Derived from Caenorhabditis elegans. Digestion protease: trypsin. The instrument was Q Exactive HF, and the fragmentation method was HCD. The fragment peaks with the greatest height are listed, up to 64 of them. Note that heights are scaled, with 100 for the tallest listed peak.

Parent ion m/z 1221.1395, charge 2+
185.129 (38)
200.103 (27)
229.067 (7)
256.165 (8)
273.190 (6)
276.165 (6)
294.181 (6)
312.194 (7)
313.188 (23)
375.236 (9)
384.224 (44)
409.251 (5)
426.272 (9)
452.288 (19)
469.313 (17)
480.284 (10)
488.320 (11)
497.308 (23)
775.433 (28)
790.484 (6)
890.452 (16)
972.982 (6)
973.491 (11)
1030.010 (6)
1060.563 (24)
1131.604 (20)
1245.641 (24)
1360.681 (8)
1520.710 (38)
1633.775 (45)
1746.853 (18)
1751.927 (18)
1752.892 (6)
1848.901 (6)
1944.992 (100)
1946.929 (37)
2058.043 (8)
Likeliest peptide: ALAQLPTIIC(+57.02)DNAGLDSAELVTR, 99%
Modified residues: carbamidomethylation on C10 | Monoisotopic mass: 2440.2632 Da | Explained intensity: 84% | Protein: T-complex protein 1 subunit beta (cct-2, P47207) | Residues: 436-458 | Species: Caenorhabditis elegans | Stretches of unproven order: A1-L2, P6-T7, G14-L15, S17-E19, T22-R23
Fragment matches:
185.129 b_2
200.103 internal AQ
256.165 b_3
276.165 y_2
294.181 internal LPT-H2O
312.194 internal LPT
313.188 internal LAQ
375.236 y_3
384.224 b_4
426.272 internal LAQL
469.313 a_5
480.284 b_5-NH3
488.320 y_4
497.308 b_5
775.433 y_7
790.484 b_8-H2O
890.452 y_8
972.982 y_18++
973.491 y_18++ iso1
1060.563 y_10
1131.604 y_11
1245.641 y_12
1360.681 y_13
1520.710 y_14
1633.775 y_15
1746.853 y_16
1944.992 y_18
2058.043 y_19